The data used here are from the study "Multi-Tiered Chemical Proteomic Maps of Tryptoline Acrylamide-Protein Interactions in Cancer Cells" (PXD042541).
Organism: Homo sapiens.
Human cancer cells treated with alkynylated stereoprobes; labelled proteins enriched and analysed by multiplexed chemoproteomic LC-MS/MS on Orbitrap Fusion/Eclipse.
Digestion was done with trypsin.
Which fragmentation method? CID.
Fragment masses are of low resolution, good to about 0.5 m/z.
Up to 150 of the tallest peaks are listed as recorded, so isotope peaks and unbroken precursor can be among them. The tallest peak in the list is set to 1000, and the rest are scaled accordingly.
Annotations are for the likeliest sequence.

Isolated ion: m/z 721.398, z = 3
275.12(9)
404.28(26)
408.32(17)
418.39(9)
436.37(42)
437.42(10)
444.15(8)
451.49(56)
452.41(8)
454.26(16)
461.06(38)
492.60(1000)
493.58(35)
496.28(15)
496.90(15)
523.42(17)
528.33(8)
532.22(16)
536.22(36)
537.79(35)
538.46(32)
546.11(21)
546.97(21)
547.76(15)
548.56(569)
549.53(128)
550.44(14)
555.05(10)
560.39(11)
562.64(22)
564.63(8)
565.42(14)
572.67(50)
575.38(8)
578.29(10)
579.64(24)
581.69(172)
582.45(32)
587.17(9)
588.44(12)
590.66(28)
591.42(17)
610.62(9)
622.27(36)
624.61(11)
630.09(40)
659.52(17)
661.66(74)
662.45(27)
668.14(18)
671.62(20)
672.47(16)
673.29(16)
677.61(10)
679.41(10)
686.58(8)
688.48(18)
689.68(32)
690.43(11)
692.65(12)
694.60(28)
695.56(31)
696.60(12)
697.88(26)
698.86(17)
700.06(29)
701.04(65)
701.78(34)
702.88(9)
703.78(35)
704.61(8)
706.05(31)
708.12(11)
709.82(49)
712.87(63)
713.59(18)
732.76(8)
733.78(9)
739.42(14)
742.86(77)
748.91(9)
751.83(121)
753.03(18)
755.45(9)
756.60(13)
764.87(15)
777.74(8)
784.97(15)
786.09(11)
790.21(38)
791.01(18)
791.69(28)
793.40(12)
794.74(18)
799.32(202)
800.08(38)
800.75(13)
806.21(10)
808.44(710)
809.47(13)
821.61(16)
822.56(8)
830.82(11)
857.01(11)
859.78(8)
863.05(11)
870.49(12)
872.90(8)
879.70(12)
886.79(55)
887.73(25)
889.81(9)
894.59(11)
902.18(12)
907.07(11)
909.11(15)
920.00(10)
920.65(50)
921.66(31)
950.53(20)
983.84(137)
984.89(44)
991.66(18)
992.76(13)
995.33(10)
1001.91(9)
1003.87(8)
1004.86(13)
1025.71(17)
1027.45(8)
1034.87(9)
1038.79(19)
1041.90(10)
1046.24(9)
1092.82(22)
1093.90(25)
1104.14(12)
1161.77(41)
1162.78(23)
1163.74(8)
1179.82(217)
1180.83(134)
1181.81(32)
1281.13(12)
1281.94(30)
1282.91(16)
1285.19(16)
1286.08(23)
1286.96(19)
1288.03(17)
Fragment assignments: 451.49: y1 +K[+304.2071]; 548.56: y2 +P; 661.66: y3 +I; 886.79: y6 +PGA; 983.84: y7 +P; 492.60: y7(2+); 622.27: y10(2+) +ATS; 671.62: y11(2+) +V; 920.65: b10; 461.06: b10(2+); 1092.82: b12 +AT; 1179.82: b13 +S; 590.66: b13(2+); 751.83: b17(2+); 1161.77: b13-H2O; 581.69: b13-H2O(2+); 799.32: b18-H2O(2+); 452.41: y1 iso1; 549.53: y2 iso1; 887.73: y6 iso1; 921.66: b10 iso1; 1162.78: b13-H2O iso1; 1180.83: b13 iso1
Sequence: HGGVC[+57.0215]APAAVATSPPGAIPK[+304.2071]
ID confidence: firm, 98%
Molecular formula: C89[13C]7H157N25[15N]2O27S
Intensity explained: 51%
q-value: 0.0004
From protein: Transforming acidic coiled-coil-containing protein 3 (TACC3, Q9Y6A5)
Species: Homo sapiens
Measured neutral mass: 2161.172 Da
Order not fixed by the main ion series: H1-A9, A11-T12, P15-A17